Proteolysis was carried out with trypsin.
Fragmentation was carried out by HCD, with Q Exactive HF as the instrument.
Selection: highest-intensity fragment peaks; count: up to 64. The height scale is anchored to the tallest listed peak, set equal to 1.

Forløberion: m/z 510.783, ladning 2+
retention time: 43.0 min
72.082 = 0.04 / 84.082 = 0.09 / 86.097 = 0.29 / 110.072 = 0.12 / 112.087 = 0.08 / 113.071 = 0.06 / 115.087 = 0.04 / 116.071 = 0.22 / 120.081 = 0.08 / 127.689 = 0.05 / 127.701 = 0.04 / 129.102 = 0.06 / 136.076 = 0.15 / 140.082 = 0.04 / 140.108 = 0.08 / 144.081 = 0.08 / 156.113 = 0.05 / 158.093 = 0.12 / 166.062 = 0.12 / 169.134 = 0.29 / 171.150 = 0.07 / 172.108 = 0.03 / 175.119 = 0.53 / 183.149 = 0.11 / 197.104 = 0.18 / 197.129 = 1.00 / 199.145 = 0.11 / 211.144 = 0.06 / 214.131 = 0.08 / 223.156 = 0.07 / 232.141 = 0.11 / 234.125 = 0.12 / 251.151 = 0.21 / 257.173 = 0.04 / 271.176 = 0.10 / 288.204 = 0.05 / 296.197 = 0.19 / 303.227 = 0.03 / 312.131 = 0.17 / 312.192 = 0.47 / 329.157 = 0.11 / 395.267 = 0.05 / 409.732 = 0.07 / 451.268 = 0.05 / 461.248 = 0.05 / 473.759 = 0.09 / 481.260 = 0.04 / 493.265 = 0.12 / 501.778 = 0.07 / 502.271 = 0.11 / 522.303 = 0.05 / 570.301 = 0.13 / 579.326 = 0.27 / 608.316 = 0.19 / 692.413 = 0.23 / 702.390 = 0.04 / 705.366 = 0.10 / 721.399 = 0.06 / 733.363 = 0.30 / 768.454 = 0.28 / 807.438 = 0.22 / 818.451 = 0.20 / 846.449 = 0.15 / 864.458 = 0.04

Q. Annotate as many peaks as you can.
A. y1 = 175.119, y2 = 288.204, y3 = 451.268, y4 = 522.303, y5 = 579.326, y6 = 692.413, y7 = 807.438, b2 = 214.131, b3 = 329.157, b6 = 570.301, b7 = 733.363, b8 = 846.449, y1-NH3 = 158.093, y2-NH3 = 271.176, y8-NH3^2 = 473.759, b2-NH3 = 197.104, b3-NH3 = 312.131, a7 = 705.366, a8 = 818.451, precursor-H2O^2 = 501.778, precursor-NH3^2 = 502.271, immonium L/I = 86.097, immonium R-NH3 = 112.087, immonium Y = 136.076

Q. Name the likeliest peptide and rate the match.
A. GRDLGAYLR (confidence 99%)

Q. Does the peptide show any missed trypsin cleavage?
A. The enzyme failed to cut after R2, giving a count of 1.

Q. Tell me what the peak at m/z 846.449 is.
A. m/z 846.449 is b8: the first 8 residues (GRDLGAYL), charge 1+.

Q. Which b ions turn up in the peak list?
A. b2, b3, b6, b7 and b8.